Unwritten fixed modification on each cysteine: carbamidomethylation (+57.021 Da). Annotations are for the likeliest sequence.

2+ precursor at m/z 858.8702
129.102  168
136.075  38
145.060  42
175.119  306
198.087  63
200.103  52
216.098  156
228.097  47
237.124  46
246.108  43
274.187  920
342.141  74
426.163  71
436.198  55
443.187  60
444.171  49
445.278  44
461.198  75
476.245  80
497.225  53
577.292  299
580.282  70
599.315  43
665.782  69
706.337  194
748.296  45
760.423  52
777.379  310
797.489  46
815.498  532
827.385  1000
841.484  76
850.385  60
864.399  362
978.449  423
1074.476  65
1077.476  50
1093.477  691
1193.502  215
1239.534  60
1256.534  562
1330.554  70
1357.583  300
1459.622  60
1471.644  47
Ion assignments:
175.119,y1+ +R
274.187,y2+ +V
476.245,y4+ +SD
577.292,y5+ +T
706.337,y6+ +E
777.379,y7+ +A
864.399,y8+ +S
978.449,y9+ +N
1093.477,y10+ +D
1256.534,y11+ +Y
1357.583,y12+ +T
1471.644,y13+ +N
145.060,b2+ +SG
246.108,b3+ +T
461.198,b5+ +NT
228.097,b3-H2O+
342.141,b4-H2O+
443.187,b5-H2O+
444.171,b5-NH3+
198.087,internal TN-H2O
216.098,internal TN
136.075,immonium Y
Candidates:
1. SGTNTYDNSAETSDVR (prob. 99%)
Modified residues: none
Bonds covered: 13 of 15
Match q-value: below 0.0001
Source protein: SHC-transforming protein 1 (DPMN_115168, A0A9D4QTI0)
Species: Dreissena polymorpha
Order taken from the database: S1-G2, S13-D14

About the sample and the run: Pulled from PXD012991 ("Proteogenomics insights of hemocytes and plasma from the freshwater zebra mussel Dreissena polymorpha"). The sample was prepared from Dreissena polymorpha. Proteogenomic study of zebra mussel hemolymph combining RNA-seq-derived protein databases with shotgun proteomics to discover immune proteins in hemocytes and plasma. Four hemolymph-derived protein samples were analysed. Proteins were subjected to digestion with trypsin. Spectrometer: Q Exactive.